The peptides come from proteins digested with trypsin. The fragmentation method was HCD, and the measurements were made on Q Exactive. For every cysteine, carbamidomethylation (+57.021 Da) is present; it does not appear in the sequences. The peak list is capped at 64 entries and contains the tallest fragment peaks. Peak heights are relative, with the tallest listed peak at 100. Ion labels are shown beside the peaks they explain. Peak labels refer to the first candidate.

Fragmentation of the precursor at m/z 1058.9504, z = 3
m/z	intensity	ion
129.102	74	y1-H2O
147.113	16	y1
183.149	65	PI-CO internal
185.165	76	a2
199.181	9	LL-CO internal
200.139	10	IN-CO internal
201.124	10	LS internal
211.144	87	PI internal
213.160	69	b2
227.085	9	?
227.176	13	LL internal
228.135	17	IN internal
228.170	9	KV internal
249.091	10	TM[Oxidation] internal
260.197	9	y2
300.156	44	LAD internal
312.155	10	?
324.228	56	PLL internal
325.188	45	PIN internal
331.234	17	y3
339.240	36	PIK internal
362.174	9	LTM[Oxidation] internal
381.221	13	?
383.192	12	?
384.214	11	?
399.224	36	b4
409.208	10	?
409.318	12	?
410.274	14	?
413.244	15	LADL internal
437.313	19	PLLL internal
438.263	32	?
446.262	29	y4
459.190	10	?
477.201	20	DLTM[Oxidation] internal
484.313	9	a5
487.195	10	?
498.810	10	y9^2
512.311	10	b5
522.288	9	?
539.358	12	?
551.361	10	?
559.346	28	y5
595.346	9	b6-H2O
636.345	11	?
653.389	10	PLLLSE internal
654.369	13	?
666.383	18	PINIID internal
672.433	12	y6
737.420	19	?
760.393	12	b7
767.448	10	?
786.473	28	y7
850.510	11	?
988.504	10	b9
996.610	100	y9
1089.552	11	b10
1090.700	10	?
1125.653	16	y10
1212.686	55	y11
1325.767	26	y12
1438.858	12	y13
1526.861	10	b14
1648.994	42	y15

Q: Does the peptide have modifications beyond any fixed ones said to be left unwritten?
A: Yes, namely oxidation on M7.

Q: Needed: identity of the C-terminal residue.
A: The residue is lysine (K).

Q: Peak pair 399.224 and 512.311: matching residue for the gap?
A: The step is 113.087; leucine or isoleucine (L/I) has residue mass 113.084 and matches it.

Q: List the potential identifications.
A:
* VLADLTM[Oxidation]LDTPIKVPLLLSEPINIIDALK (99%)

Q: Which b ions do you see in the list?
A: b2, b4, b5, b7, b9, b10 and b14.